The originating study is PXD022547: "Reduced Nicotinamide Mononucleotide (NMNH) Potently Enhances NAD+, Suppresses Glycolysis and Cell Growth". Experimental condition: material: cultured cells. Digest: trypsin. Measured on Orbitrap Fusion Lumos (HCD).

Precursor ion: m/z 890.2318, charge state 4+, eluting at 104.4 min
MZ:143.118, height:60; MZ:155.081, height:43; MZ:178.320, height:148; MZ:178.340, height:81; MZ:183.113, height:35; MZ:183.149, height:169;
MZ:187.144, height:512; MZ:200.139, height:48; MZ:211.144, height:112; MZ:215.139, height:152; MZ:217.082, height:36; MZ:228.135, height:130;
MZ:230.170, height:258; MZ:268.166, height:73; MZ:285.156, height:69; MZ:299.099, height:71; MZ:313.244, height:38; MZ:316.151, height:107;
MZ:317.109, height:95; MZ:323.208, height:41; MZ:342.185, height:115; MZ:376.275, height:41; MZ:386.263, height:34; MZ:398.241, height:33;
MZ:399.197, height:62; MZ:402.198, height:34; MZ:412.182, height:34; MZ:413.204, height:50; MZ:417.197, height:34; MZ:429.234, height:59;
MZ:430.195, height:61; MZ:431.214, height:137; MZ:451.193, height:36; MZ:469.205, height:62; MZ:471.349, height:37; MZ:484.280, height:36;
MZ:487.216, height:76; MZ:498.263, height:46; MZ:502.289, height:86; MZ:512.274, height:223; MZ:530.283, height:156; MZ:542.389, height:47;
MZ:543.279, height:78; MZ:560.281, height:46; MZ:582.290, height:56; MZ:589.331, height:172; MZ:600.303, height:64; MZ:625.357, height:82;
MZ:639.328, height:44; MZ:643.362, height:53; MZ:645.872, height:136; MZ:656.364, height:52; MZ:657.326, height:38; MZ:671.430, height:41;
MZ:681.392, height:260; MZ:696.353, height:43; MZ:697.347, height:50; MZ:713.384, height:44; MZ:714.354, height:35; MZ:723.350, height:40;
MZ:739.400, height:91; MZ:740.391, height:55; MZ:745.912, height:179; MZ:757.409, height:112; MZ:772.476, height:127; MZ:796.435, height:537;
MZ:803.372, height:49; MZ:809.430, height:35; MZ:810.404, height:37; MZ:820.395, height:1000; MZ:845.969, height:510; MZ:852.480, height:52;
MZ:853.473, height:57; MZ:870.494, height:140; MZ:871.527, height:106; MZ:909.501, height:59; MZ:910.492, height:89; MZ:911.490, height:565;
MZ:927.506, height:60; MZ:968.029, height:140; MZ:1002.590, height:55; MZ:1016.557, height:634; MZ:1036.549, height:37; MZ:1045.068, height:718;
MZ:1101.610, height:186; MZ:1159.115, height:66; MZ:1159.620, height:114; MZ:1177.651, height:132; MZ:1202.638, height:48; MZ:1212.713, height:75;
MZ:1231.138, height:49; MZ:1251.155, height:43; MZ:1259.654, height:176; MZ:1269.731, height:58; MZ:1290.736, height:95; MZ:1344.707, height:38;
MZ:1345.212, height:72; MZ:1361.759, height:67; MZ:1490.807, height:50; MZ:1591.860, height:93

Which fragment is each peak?
560.28,y6
723.35,y7 +Y
820.40,y8 +P
1177.65,y9 +K[+229.1629]
589.33,y9(2+)
1290.74,y10 +L
645.87,y10(2+)
1361.76,y11 +A
681.39,y11(2+)
1490.81,y12 +E
745.91,y12(2+)
1591.86,y13 +T
796.44,y13(2+)
845.97,y14(2+) +V
911.49,y15(2+) +M
968.03,y16(2+) +L
1016.56,y17(2+) +P
1045.07,y18(2+) +G
1101.61,y19(2+) +L
1159.12,y20(2+) +D
1202.64,y21(2+) +S
1231.14,y22(2+) +G
1259.65,y23(2+) +G
1344.71,y25(2+) +GI
215.14,b2 +TI
431.21,b4 +TD
530.28,b5 +V
643.36,b6 +I
757.41,b7 +N
870.49,b8 +I
927.51,b9 +G
803.37,y8-17
1036.55,y18-17(2+)
1251.16,y23-17(2+)
413.20,b4-18
512.27,b5-18
625.36,b6-18
739.40,b7-18
852.48,b8-18
853.47,b8-17
909.50,b9-18
910.49,b9-17
187.14,a2
502.29,a5
155.08,int. GP
183.15,int. PL-28
200.14,int. IN-28
211.14,int. PL
217.08,int. TD
228.14,int. IN
268.17,int. LGP
285.16,int. NIG
316.15,int. TDV
317.11,int. GGSD
342.19,int. PLM
398.24,int. INIG
429.23,int. ITDV
471.35,int. LK[+229.1629]
542.39,int. ALK[+229.1629]
671.43,int. EALK[+229.1629]
230.17,tag ion
1159.62,y20(2+) iso1
1345.21,y25(2+) iso1

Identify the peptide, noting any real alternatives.
TITDVINIGIGGSDLGPLMVTEALK[+229.1629]PYSSGGPR (confidence 99%)

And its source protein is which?
Glucose-6-phosphate isomerase (GPI, P06744), residues 148 to 180.

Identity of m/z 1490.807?
That peak, m/z 1490.807, is y12: the last 12 residues (EALKPYSSGGPR), charge 1+.

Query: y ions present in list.
y6, y7, y8, y9, y10, y11, y12, y13, y14, y15, y16, y17, y18, y19, y20, y21, y22, y23 and y25.

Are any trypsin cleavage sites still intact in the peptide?
No missed sites.